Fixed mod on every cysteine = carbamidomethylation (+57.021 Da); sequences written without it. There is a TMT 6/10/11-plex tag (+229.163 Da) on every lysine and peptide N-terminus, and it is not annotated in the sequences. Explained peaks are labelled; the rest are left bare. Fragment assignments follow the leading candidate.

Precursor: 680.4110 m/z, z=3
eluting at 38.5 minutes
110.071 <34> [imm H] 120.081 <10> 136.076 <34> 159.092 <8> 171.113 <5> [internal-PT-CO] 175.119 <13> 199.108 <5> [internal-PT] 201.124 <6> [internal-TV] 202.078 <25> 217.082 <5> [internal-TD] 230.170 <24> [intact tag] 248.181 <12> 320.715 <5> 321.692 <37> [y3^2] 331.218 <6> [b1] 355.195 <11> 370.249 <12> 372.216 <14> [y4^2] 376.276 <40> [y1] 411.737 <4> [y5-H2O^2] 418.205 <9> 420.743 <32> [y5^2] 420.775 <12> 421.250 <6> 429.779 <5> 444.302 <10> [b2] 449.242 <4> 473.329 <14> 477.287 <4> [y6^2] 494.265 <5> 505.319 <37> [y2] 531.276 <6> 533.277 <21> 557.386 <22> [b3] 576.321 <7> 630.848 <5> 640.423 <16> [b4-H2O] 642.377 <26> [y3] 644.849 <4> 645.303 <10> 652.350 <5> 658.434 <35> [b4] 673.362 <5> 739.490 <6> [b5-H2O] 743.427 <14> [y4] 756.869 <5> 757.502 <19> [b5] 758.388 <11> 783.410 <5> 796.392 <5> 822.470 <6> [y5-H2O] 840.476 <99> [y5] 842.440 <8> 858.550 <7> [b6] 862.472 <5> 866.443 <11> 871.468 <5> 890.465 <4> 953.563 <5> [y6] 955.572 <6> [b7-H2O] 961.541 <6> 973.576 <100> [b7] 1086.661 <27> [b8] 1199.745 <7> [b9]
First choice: TILTVTDIIPTHEK [almost certain]
Modified residues: only the fixed ones | Theoretical neutral mass: 2038.2080 Da | Matched intensity: 68% | Backbone bonds with an ion: 13 of 13 | Specificity: one end was not made by the enzyme

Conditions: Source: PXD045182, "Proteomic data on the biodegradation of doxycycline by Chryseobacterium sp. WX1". Source organism: Chryseobacterium sp. P567. The peptides come from proteins digested with trypsin. Peptides were fragmented with HCD and the spectra were recorded on Orbitrap Exploris 480.